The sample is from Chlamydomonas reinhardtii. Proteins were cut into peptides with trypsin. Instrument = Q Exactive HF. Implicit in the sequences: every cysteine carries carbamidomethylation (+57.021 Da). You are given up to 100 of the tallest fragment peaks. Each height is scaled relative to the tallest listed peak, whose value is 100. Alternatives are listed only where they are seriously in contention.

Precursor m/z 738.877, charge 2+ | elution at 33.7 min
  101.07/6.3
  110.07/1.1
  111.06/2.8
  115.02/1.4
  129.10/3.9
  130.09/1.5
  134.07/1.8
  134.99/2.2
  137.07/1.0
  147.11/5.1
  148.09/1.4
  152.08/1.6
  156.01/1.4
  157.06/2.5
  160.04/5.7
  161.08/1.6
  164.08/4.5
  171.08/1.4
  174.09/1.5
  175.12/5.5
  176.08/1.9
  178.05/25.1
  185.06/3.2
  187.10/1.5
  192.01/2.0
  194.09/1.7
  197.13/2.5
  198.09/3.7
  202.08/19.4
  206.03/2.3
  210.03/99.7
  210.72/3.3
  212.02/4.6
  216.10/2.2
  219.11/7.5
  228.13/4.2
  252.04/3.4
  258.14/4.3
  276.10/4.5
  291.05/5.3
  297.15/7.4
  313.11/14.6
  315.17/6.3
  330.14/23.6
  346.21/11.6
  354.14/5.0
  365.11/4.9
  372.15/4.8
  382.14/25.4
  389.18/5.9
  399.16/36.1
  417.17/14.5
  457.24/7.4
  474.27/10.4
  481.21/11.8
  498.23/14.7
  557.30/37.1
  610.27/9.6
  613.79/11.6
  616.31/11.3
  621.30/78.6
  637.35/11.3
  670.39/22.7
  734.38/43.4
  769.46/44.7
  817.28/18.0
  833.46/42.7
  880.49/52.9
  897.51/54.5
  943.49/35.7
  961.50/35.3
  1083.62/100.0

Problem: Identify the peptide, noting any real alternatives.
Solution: {"SNQSVQVIM(ox)QAQK": "99%"}

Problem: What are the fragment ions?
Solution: 147.11: y1+; 346.21: y3+; 474.27: y4+; 621.30: y5+; 734.38: y6+; 833.46: y7+; 961.50: y8+; 202.08: b2+; 330.14: b3+; 417.17: b4+; 129.10: y1-H2O+; 130.09: y1-NH3+; 258.14: y2-NH3+; 457.24: y4-NH3+; 557.30: y5-CH4SO+; 670.39: y6-CH4SO+; 769.46: y7-CH4SO+; 185.06: b2-NH3+; 313.11: b3-NH3+; 399.16: b4-H2O+; 498.23: b5-H2O+; 174.09: a2+; 297.15: internal QSV-H2O; 315.17: internal QSV; 101.07: imm(Q)

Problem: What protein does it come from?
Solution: Uncharacterized protein (CHLRE_03g196900v5, A8IWT7), residues 65 to 77.